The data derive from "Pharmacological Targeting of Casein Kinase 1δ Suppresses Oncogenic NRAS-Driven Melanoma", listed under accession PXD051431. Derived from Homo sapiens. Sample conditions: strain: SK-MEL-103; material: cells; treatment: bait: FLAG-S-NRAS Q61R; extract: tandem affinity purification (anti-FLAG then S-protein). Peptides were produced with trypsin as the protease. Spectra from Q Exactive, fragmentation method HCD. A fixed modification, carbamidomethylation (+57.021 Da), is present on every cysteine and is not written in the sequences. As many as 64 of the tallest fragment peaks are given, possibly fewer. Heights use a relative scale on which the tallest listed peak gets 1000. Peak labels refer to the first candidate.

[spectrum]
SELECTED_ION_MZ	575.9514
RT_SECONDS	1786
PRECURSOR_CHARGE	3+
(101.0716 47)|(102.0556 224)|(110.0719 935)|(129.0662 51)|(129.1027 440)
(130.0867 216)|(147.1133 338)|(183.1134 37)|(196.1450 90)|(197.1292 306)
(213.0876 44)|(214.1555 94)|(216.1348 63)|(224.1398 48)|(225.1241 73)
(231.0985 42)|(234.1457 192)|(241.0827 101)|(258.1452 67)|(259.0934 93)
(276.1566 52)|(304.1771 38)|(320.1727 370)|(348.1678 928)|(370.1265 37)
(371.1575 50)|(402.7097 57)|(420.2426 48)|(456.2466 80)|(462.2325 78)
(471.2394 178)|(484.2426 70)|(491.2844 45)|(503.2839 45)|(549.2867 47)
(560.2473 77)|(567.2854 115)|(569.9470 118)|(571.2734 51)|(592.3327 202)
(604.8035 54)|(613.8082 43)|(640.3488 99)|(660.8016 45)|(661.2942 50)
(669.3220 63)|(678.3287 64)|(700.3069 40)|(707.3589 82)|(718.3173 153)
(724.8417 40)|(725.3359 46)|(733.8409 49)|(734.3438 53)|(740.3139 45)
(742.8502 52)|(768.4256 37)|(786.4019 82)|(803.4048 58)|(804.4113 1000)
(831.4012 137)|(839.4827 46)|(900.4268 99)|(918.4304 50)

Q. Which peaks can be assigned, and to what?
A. 147.1133 (y1), 276.1566 (y2), 503.2839 (y4), 640.3488 (y5), 839.4827 (y7), 420.2426 (y7++), 549.2867 (y9++), 613.8082 (y10++), 678.3287 (y11++), 742.8502 (y12++), 129.1027 (y1-H2O), 130.0867 (y1-NH3), 258.1452 (y2-H2O), 604.8035 (y10-H2O++), 669.3220 (y11-H2O++), 733.8409 (y12-H2O++), 734.3438 (y12-NH3++), 224.1398 (b2-H2O), 225.1241 (b2-NH3), 740.3139 (b6-H2O), 101.0716 (a1), 214.1555 (a2), 569.9470 (p-H2O+++), 102.0556 (E immonium), 110.0719 (H immonium)

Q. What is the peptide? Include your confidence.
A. QLEEEEEAKHNLEK
Chance of being right: 99%

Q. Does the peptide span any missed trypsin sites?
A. Cleavage was missed after K9, for a total of 1.

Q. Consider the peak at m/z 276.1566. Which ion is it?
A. m/z 276.1566 is due to y2, that is, the last 2 residues (EK), charge 1+.

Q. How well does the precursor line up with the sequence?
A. Calculated m/z: 575.9478; error: +6.2 ppm.